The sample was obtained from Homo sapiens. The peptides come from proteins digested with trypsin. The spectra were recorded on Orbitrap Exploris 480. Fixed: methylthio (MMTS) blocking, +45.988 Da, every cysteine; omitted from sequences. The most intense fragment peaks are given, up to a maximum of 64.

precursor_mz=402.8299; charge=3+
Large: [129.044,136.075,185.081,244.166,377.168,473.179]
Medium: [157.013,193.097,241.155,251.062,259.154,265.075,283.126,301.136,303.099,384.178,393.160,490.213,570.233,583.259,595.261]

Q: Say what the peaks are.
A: imm Y (136.075), y2 (244.166), y3 (393.160), b4 (473.179), y4 (490.213), b5 (570.233)

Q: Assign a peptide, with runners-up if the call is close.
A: YHGDPM[Oxidation]PCPK
Est. probability: 0.99